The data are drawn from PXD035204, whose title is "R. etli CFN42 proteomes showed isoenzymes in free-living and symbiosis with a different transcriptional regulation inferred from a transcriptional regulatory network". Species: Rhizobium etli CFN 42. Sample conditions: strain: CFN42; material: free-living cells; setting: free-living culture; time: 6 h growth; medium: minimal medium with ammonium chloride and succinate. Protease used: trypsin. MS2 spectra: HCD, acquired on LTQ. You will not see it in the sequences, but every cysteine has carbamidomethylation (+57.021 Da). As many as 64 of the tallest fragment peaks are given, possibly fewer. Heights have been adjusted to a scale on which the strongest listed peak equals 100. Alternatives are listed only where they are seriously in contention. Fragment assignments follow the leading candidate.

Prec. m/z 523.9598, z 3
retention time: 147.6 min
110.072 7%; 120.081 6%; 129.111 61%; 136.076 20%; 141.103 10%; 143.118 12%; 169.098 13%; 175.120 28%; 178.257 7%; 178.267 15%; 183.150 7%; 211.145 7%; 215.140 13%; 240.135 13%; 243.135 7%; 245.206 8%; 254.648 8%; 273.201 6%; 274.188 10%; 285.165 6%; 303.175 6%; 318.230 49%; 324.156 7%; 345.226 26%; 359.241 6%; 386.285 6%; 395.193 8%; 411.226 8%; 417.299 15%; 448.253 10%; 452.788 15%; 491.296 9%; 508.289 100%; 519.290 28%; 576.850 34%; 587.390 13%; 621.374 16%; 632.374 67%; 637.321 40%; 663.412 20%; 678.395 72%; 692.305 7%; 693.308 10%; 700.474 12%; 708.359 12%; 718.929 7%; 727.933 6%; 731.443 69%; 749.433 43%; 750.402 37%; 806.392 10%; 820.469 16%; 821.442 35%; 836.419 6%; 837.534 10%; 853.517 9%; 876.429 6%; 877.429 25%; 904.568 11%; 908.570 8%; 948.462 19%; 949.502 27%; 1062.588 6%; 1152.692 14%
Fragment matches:
175.120	y1+
274.188	y2+
345.226	y3+
508.289	y4+
254.648	y4++
621.374	y5+
678.395	y6+
749.433	y7+
820.469	y8+
211.145	b2+
637.321	b6+
750.402	b7+
821.442	b8+
949.502	b10+
1062.588	b11+
183.150	a2+
215.140	int EL-CO
243.135	int EL
324.156	int PPE
395.193	int PPEA
136.076	imm(Y)
First choice: LPPEAELAAGIYAVR
Assignment confidence: firm, 99%
Competing matches: nothing close
Chemical formula: C72H116N18O21
Calculated monoisotopic mass: 1568.8562 Da
Matched intensity: 44%
Backbone bonds with an ion: 10 of 14
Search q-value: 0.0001
Protein's organism: Rhizobium etli
Observed mass: 1568.858 Da